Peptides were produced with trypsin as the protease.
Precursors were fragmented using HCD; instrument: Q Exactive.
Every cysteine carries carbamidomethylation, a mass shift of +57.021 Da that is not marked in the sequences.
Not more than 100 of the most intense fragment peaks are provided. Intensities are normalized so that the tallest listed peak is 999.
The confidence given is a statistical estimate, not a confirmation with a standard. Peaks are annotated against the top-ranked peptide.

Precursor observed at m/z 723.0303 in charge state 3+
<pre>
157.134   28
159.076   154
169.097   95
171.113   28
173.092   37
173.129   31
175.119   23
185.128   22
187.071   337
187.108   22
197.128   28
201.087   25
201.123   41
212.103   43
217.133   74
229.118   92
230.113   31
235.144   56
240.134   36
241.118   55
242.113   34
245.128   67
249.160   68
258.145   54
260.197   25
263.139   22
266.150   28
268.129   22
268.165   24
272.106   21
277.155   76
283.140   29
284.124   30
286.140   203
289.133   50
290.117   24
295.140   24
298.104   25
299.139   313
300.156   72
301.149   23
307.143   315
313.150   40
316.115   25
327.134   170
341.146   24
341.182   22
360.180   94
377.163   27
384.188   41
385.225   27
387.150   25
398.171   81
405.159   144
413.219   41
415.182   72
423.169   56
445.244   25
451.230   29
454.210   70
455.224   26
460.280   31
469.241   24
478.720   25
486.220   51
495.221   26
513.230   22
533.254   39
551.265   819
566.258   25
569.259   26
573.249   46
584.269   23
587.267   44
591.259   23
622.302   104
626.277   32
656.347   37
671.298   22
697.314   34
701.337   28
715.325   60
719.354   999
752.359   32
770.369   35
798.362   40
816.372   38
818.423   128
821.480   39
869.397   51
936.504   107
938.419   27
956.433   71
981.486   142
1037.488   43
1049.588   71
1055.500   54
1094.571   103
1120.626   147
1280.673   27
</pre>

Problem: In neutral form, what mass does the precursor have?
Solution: Multiplying (m/z − 1.00728) by 3 gives a neutral mass of 2166.069 Da.

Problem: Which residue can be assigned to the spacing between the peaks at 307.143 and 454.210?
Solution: The peaks are 147.067 apart, matching phenylalanine (F) with residue mass 147.068.

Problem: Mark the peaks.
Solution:
307.143: y_2
454.210: y_3
551.265: y_4
622.302: y_5
719.354: y_6
360.180: y_6 2+
818.423: y_7
981.486: y_8
1094.571: y_9
1280.673: y_11
187.071: b_2
286.140: b_3
415.182: b_4
486.220: b_5
587.267: b_6
715.325: b_8
816.372: b_9
289.133: y_2-H2O
290.117: y_2-NH3
533.254: y_4-H2O
268.129: b_3-H2O
569.259: b_6-H2O
626.277: b_7-H2O
697.314: b_8-H2O
798.362: b_9-H2O
869.397: b_10-H2O
956.433: b_11-H2O
1055.500: b_12-H2O
159.076: a_2
258.145: a_3
169.097: internal PA
171.113: internal AV
173.092: internal AT
187.108: internal SV
197.128: internal VP
201.087: internal EA
201.123: internal VE-CO
212.103: internal ATG-H2O
217.133: internal PF-CO
229.118: internal VE
230.113: internal ATG
235.144: internal YV-CO
245.128: internal PF
249.160: internal IY-CO
263.139: internal YV
266.150: internal PAP
268.165: internal VPA
277.155: internal IY
300.156: internal AVE
301.149: internal ATGA
405.159: internal PFC
413.219: internal PAPF
573.249: internal PAPFC

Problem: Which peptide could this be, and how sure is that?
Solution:
1) DAVEATGATASVIYVPAPFCK (prob. 0.99)
Likely also present: YYAIDFTLAEIK/2 at m/z 723.88, with y_2 260.197, b_2 327.134, b_3 398.171, y_4 460.280, y_7 821.480, y_8 936.504, y_9 1049.588, y_10 1120.626